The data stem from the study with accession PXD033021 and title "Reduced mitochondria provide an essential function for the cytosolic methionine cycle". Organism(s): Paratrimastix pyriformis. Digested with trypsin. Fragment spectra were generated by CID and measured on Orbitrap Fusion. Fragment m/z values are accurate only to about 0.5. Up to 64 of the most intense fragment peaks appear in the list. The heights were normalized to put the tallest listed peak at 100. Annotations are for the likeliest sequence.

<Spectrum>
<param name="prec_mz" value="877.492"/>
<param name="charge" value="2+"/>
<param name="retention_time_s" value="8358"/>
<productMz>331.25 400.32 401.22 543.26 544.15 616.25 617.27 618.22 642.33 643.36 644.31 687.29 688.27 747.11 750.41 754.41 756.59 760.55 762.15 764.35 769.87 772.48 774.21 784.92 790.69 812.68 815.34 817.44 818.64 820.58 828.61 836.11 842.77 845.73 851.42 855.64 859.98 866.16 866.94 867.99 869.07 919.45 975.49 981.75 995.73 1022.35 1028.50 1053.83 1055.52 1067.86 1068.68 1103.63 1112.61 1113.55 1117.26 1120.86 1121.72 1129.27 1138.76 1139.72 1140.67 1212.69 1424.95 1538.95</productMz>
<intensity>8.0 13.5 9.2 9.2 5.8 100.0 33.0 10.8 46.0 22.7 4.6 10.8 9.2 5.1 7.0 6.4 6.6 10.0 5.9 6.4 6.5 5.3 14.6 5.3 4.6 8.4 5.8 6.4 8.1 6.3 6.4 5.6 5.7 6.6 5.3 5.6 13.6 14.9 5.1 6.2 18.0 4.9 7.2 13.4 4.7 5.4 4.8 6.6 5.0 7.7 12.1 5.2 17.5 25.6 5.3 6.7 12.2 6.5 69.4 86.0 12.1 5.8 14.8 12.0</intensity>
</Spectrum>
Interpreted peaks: {"y(6)": 616.25, "y(7)": 687.29, "y(8)": 774.21, "y(11)": 1112.61, "b(3)": 543.26, "b(4)": 642.33, "b(9)": 1138.76, "b(9)-H2O": 1120.86, "b(9)-NH3": 1121.72, "y(6) iso1": 617.27, "b(4) iso1": 643.36}
Match: (+229.16)-TVIVPQLSAPGMNPT [confident]
Modifications: a TMT 6/10/11-plex tag on the N-terminus; Elemental formula: C75[13C]4H133N18[15N]O23S; Share of listed intensity explained: 40%; Bond coverage: 5 of 14; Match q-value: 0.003; Taxon: Paratrimastix pyriformis; Stretches of unproven order: T1-I3, P5-L7, P10-T15